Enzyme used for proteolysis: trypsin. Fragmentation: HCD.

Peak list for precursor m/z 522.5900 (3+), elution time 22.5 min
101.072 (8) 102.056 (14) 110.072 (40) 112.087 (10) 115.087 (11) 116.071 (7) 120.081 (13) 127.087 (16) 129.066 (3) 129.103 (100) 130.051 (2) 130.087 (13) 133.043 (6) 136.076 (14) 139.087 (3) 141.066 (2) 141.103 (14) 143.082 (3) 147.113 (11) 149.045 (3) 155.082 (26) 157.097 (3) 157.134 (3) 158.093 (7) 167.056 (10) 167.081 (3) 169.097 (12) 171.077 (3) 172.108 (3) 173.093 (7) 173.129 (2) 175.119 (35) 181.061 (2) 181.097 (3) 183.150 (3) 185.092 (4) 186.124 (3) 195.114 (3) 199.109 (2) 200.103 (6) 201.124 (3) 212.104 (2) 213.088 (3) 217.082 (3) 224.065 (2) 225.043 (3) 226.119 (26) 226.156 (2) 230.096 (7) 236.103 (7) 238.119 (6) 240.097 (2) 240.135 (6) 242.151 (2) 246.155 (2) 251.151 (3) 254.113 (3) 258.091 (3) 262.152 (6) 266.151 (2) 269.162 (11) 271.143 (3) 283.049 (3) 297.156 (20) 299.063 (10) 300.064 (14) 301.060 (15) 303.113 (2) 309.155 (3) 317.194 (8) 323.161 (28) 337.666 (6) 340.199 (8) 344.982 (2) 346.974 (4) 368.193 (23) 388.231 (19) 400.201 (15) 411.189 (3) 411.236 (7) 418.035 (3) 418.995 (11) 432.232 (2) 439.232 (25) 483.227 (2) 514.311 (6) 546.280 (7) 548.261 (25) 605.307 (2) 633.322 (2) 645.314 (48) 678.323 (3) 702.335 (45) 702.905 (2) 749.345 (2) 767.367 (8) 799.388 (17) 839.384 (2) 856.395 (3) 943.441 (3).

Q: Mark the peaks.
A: 175.119 (y1 +R) | 246.155 (y2 +A) | 317.194 (y3 +A) | 388.231 (y4 +A) | 548.261 (y5 +C(cam)) | 645.314 (y6 +P) | 323.161 (y6^2) | 702.335 (y7 +G) | 799.388 (y8 +P) | 400.201 (y8^2) | 943.441 (y10 +SG) | 169.097 (b2 +AP) | 226.119 (b3 +G) | 297.156 (b4 +A) | 368.193 (b5 +A) | 439.232 (b6 +A) | 767.367 (b10) | 158.093 (y1-NH3) | 839.384 (y9-NH3) | 605.307 (b8-H2O) | 141.103 (a2) | 269.162 (a4) | 340.199 (a5) | 411.236 (a6) | 101.072 (internal-GA-CO) | 115.087 (internal-AA-CO) | 127.087 (internal-PG-CO) | 129.066 (internal-GA) | 143.082 (internal-AA) | 155.082 (internal-PG) | 157.097 (internal-PS-CO) | 167.081 (internal-PS-H2O) | 185.092 (internal-PS) | 200.103 (internal-GAA) | 212.104 (internal-GPG) | 230.096 (internal-PC(cam)-CO) | 240.135 (internal-AAP) | 258.091 (internal-PC(cam)) | 303.113 (internal-C(cam)AA) | 309.155 (internal-GPGP) | 112.087 (R-NH3 immonium) | 133.043 (C(cam) immonium)

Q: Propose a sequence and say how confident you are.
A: APGAAAPSSGPGPC(cam)AAAR
Confidence in the match: confident, 99%

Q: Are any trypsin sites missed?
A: No missed cleavages.

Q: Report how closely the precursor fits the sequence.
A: Compared with the calculated m/z (522.5878), the error amounts to +4.2 ppm.

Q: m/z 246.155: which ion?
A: m/z 246.155, ion y2, the last 2 residues (AR), charge 1+.

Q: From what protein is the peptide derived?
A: Phosphatidylinositol 3,4,5-trisphosphate-dependent Rac exchanger 1 protein (PREX1, Q8TCU6), residues 24 to 41.